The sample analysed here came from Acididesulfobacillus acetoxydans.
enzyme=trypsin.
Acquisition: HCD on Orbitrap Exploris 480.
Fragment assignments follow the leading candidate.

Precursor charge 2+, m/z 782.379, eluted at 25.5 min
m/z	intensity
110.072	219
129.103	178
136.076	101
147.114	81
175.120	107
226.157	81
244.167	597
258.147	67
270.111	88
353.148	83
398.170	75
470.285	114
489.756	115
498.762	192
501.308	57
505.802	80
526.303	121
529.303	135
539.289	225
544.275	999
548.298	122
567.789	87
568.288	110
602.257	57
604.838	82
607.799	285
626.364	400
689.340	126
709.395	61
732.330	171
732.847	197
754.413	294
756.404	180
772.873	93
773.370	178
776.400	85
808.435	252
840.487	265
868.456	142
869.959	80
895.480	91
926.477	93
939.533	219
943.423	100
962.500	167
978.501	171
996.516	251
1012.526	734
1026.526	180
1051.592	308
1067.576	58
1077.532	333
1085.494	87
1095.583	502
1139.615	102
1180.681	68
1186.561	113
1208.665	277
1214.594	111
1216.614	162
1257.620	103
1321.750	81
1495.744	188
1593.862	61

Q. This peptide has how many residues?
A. It contains 13 residues.

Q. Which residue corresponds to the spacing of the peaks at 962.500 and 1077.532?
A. The gap is 115.032, which matches aspartate (D), residue mass 115.027.

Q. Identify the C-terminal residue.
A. Arginine, symbol R.

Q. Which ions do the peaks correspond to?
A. 175.12 (y1 +R), 776.40 (y6), 962.50 (y8 +SV), 1077.53 (y9 +D), 1214.59 (y10 +H), 607.80 (y10²⁺), 689.34 (y11²⁺ +Y), 732.85 (y12²⁺ +S), 602.26 (b5), 773.37 (p-H2O²⁺), 110.07 (immonium H), 136.08 (immonium Y)

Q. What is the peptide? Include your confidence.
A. VSYHDSVEEMLVR
Estimated confidence: 99%
Probable second peptide in the scan: RVEIQPGDTVIISANPIPGNEK [z=3] - 147.11 (y1), 544.28 (y5), 626.36 (b5), 754.41 (y7), 868.46 (y8), 996.52 (b9), 1026.53 (y10), 1095.58 (b10), 1139.62 (y11), 1208.67 (b11), 1321.75 (b12), 1593.86 (b15)